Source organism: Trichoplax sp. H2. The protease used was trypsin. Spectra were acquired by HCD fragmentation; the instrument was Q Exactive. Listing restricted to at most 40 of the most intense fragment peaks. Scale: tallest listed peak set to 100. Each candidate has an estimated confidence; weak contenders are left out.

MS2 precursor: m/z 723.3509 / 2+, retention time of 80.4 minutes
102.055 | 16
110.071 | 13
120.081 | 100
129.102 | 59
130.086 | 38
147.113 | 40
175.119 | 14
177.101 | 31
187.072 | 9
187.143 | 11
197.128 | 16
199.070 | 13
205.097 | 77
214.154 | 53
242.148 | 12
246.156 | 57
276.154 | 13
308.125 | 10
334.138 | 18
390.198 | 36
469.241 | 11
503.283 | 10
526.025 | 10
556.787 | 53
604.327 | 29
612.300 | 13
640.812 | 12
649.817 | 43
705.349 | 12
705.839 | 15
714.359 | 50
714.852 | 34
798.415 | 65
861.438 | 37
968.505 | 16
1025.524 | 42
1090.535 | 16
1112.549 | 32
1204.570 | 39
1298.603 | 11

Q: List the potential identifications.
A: FGESGGIGHTLNEK
Reliability: probable

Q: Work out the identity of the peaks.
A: 102.055 is E immonium, 110.071 is H immonium, 120.081 is F immonium, 129.102 is y1-H2O+, 130.086 is y1-NH3+, 147.113 is y1+, 177.101 is a2+, 187.072 is internal GE, 205.097 is b2+, 276.154 is y2+, 334.138 is b3+, 390.198 is y3+, 503.283 is y4+, 556.787 is y11++, 604.327 is y5+, 612.300 is y12-H2O++, 640.812 is y13-H2O++, 649.817 is y13++, 798.415 is y7+, 968.505 is y9+, 1025.524 is y10+

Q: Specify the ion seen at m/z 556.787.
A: m/z: 556.787 | Ion: y11++ | Description: the last 11 residues (SGGIGHTLNEK), charge 2+

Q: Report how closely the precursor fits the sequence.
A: Using the theoretical m/z of 723.3546, one obtains an error of -5.1 ppm.

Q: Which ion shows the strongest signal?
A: The peak at m/z 120.081 is assigned to F immonium, which represents the immonium ion of phenylalanine.